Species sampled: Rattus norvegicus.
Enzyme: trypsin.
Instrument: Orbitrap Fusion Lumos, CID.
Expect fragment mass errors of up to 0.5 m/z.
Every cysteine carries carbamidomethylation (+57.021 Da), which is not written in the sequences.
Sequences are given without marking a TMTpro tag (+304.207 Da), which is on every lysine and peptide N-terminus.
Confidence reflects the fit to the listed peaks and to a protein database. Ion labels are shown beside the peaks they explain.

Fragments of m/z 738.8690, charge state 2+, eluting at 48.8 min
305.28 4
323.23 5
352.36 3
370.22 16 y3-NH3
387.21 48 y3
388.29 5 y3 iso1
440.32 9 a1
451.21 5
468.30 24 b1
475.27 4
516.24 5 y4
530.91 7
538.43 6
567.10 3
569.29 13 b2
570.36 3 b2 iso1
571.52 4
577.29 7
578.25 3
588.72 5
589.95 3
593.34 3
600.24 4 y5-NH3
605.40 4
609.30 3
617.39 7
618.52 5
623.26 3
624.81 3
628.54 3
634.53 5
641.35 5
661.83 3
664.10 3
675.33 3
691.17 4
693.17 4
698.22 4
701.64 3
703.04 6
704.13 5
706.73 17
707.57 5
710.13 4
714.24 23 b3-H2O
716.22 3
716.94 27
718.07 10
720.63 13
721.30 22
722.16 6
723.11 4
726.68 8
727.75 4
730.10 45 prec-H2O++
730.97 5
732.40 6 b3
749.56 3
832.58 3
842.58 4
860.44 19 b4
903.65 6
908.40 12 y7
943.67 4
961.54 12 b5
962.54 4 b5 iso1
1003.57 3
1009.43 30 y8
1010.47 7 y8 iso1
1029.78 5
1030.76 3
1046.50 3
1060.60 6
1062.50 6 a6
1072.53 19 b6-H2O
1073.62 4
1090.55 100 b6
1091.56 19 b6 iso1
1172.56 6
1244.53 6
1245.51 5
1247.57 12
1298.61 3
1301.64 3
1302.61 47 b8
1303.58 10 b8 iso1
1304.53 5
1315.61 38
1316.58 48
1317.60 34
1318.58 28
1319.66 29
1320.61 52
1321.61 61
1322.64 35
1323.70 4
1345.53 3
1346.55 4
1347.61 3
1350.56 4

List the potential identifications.
YTYQTEPDR, very high

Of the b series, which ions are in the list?
b1, b2, b3, b4, b5, b6 and b8.

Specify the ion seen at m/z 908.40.
The peak at m/z 908.40 is the ion y7, which here means the last 7 residues (YQTEPDR), charge 1+.